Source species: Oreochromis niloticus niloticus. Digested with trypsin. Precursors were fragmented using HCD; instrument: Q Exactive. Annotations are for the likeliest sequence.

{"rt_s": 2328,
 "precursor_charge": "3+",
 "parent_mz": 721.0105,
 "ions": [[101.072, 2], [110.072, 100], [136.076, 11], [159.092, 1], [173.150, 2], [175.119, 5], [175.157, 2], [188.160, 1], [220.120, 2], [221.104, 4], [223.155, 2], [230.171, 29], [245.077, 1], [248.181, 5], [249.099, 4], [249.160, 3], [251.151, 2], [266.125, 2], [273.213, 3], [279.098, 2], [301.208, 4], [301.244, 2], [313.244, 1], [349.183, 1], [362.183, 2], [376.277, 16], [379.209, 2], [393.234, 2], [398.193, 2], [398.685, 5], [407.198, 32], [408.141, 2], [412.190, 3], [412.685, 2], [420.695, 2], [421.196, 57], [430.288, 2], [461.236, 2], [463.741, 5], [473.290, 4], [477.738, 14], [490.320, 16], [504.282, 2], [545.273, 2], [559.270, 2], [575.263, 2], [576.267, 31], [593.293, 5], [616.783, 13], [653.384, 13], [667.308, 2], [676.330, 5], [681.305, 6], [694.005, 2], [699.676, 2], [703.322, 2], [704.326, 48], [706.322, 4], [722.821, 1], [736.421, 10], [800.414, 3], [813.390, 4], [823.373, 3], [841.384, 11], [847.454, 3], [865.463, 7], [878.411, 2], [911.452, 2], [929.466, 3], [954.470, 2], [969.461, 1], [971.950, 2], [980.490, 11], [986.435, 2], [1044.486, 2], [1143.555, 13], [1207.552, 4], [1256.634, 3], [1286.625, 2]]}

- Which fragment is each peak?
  [(101.072, "imm Q"), (110.072, "imm H"), (136.076, "imm Y"), (223.155, "internal HL-CO"), (230.171, "tag ion"), (245.077, "internal DE"), (251.151, "internal HL"), (266.125, "internal QH"), (273.213, "a1"), (279.098, "internal YD"), (301.208, "b1"), (376.277, "y1"), (379.209, "internal QHL"), (408.141, "internal YDE"), (412.190, "b5-H2O++"), (412.685, "b5-NH3++"), (421.196, "b5++"), (461.236, "b2"), (473.290, "y2-NH3"), (477.738, "b6++"), (490.320, "y2"), (559.270, "b7++"), (576.267, "b3"), (616.783, "b8++"), (653.384, "y3"), (676.330, "a4"), (681.305, "b9++"), (699.676, "precursor-CH4SO+++"), (704.326, "b4"), (736.421, "y4-CH4SO"), (800.414, "y4"), (813.390, "a5"), (823.373, "b5-H2O"), (841.384, "b5"), (865.463, "y5-CH4SO"), (911.452, "y5-H2O"), (929.466, "y5"), (954.470, "b6"), (980.490, "y6-CH4SO"), (1044.486, "y6"), (1143.555, "y7-CH4SO"), (1207.552, "y7"), (1256.634, "y8-CH4SO")]

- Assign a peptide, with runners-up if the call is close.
  1) (+229.16)-AC(+57.02)DQHLYDEM(+15.99)YNK(+229.16): secure, 99%